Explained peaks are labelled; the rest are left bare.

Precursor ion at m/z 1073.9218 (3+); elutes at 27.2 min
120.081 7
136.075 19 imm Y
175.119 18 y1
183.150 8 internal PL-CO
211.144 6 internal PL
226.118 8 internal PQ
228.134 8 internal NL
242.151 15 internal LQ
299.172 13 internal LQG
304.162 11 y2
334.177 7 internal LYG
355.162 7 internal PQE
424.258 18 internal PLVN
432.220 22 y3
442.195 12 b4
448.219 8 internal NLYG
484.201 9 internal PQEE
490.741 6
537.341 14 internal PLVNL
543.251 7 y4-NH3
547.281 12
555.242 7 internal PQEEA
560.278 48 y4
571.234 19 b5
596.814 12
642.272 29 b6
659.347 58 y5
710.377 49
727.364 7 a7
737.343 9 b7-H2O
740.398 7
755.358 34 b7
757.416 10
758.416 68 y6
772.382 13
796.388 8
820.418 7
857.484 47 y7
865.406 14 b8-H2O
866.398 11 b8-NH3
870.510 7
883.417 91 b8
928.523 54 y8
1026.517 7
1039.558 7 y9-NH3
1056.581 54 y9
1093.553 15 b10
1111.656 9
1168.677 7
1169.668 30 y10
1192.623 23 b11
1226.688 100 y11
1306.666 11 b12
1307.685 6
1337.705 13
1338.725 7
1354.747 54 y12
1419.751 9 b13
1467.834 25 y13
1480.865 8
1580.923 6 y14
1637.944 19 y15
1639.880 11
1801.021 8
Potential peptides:
- SPQEEALQPLVNLYGLLQGLQAVVVQQER | 0.99
Modified residues: none
Monoisotopic mass: 3218.7299 Da
Mass error: +4.2 ppm
Explained intensity: 83%
Measured neutral mass: 3218.744 Da

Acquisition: For digestion, trypsin was used. The method of fragmentation was HCD.